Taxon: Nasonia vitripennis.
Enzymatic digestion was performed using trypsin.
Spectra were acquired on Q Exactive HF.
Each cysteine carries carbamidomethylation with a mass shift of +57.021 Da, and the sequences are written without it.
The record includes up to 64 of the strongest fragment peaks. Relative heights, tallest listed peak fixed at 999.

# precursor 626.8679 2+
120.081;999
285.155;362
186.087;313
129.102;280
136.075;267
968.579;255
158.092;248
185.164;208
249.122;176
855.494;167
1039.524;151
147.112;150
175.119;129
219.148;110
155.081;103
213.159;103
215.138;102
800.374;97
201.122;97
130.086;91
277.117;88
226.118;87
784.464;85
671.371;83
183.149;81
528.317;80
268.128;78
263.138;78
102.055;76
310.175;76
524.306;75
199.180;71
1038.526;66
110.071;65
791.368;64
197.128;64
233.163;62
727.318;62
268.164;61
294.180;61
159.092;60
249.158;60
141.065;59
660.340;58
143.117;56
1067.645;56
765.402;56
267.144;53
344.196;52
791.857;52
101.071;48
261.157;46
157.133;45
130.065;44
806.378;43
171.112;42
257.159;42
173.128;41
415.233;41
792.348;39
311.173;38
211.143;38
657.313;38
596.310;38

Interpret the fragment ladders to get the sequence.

The precursor appears at m/z 626.8679 with charge 2+; its neutral mass is 1251.721 Da.

Here is the y series, read from the C-terminus and starting from water plus a proton (19.018):
y1 147.112: +128.094 = K
y2 310.175: +163.063 = Y
y4 524.306: +214.131 = perhaps L/I + T (order unknown)
y5 671.371: +147.065 = F
y6 784.464: +113.093 = L/I
y7 855.494: +71.030 = A
y8 968.579: +113.085 = L/I
y9 1067.645: +99.066 = V
Subtract the last y ion from the whole peptide (MH+): 185.08 = perhaps A + N, or G + Q (order unknown)

b ladder, starting at 1.007 for a proton, read from the N-terminus:
b2 186.087: +185.080 = perhaps A + N, or G + Q (order unknown)
b3 285.155: +99.068 = V

These steps get as far as <185.080>VLALF<214.131>YK, leaving the gaps open. L = Leu or Ile.

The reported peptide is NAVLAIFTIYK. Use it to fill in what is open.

185.080 = NA (calculated 185.080)
214.131 = TI (calculated 214.132)
Calculated mass 1251.723 Da; observed 1251.721 Da.

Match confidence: confident
Assignments:
120.081,imm F
129.102,y1-H2O
130.086,y1-NH3
136.075,imm Y
143.117,internal AV-CO
147.112,y1
158.092,a2
171.112,internal AV
185.164,internal VL-CO
186.087,b2
197.128,internal TI-H2O
213.159,internal VL
215.138,internal TI
233.163,internal IF-CO
249.122,internal FT
257.159,a3
261.157,internal IF
267.144,b3-H2O
268.128,b3-NH3
285.155,b3
310.175,y2
524.306,y4
671.371,y5
784.464,y6
855.494,y7
968.579,y8
1067.645,y9